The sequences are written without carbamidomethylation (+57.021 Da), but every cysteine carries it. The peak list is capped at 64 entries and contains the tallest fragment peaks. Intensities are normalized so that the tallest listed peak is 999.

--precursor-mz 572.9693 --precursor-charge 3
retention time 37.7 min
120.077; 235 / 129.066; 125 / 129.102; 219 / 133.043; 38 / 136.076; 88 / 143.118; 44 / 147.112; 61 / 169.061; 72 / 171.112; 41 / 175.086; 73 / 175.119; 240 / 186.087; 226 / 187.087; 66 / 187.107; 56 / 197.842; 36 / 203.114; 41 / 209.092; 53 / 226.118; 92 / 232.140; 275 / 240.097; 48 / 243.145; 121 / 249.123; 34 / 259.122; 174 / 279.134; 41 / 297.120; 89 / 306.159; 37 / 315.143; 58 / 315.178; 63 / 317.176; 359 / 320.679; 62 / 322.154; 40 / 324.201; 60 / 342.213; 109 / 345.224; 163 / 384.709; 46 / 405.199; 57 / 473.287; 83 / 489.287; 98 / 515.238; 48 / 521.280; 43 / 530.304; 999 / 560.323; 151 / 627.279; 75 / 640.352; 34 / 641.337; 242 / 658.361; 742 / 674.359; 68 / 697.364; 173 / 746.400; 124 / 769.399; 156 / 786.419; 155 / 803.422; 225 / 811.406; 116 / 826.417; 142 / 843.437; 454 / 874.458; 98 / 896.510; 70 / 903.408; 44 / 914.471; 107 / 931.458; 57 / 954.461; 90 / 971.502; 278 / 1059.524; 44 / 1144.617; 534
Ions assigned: 530.304 y5; 658.361 y6; 843.437 y8; 971.502 y10; 232.140 y2; 641.337 y6-NH3; 175.119 y1; 186.087 GQ internal; 803.422 b7; 345.224 y3; 769.399 y7-NH3; 786.419 y7; 560.323 b5; 826.417 y8-NH3; 129.066 GA internal; 746.400 b6; 243.145 b2; 342.213 b3; 914.471 y9; 874.458 b8; 489.287 b4; 226.118 b2-NH3; 954.461 y10-NH3; 473.287 y4; 324.201 b3-H2O; 315.143 AWG internal; 143.118 LG-CO internal; 1059.524 b10; 171.112 LG internal
Top candidate: NKVFAWGAGQQGQLGR, probability 99%
Modified residues: none
Molecular formula: C76H117N25O21
Bonds covered: 14 of 15
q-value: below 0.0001
Protein: RCC1-like domain-containing protein (SMACR_00722, A0A8S9A1E7)
Protein positions: 385-400
Observed mass: 1715.886 Da
Stretches of unproven order: N1-K2

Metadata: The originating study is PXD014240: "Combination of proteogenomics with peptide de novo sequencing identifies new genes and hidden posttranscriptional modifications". Sample species: Sordaria macrospora. Sample conditions: strain: R19027 (wild type); genotype: wild type; genome: PRJNA391581; material: mycelium; time: 7 days; medium: BMM liquid medium; method: trypsin digestion, pH 8. The proteins were cleaved with trypsin.